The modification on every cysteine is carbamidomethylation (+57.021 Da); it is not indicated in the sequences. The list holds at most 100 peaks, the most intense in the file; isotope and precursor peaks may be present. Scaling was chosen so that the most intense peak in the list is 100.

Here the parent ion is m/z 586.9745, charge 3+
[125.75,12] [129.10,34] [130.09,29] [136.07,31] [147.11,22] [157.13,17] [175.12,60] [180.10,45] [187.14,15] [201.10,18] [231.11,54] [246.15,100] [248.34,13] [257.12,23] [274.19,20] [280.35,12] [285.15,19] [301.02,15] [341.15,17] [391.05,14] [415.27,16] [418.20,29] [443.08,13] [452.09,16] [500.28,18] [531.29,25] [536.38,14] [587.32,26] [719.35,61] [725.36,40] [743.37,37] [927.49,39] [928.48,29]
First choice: AVREDATIALGMIGDAR
Confidence in the match: 0.90
Mods: none
Precursor mass error: -4.4 ppm
Matched intensity: 42%
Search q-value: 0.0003
Protein match: HEAT repeat domain-containing protein (NITMOv2_4500, A0A0K2GJ22)
Residues: 244-260
Species: Nitrospira moscoviensis
Precursor neutral mass: 1757.902 Da
Peak identities: 175.12 y(1)+, 246.15 y(2)+, 418.20 y(4)+, 531.29 y(5)+, 719.35 y(7)+, 725.36 b(7)-H2O+, 743.37 b(7)+, 927.49 b(9)+

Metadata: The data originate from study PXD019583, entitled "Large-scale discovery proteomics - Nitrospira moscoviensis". This sample is of Nitrospira moscoviensis origin. Recorded for this sample: run type: fraction series; strain: M-1; genome: NZ_CP011801.1; material: cells; medium: NOB mineral salts medium with nitrite; setting: membrane bioreactor, steady state; extract: soluble protein fraction, high pH reversed-phase fractionated; fraction: high pH fraction 5. Enzymatic digestion was performed using trypsin. The measurements were made on Q Exactive.